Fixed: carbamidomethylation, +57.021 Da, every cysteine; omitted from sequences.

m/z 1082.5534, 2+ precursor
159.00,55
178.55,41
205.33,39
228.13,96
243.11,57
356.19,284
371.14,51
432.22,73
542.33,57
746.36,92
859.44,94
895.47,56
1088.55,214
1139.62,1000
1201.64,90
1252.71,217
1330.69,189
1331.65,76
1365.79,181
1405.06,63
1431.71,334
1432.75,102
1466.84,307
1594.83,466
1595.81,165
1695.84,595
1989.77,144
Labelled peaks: 432.22 y3+ | 746.36 y5+ | 859.44 y6+ | 1088.55 y8+ | 1201.64 y9+ | 1330.69 y10+ | 1431.71 y11+ | 1695.84 y13+ | 228.13 b2+ | 356.19 b3+ | 243.11 int(NQ)
Ranked matches: {"INQLTYTEITQLWQQER": "99%"}
Modified residues: none
Calculated mass: 2163.0960 Da
Error: -1.7 ppm
Backbone bonds with an ion: 10 of 16
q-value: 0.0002
Precursor neutral mass: 2163.092 Da
Residues whose order the peaks leave open: I1-N2, T5-Y6, T10-Q11, W13-Q14, Q15-R17

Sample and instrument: The study covers Spodoptera frugiperda and Trichoplusia ni. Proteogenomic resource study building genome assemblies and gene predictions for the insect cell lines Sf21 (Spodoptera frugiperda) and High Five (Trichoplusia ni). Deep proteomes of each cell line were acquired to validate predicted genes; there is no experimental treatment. Sample conditions: strain: High Five; material: cells; extract: tryptic peptides, high pH reversed-phase prefractionated; method: MaxQuant Andromeda peak list, HCD FTMS. Enzyme: trypsin. Multiply charged fragments may be listed at their singly charged m/z, since the data were charge-deconvoluted.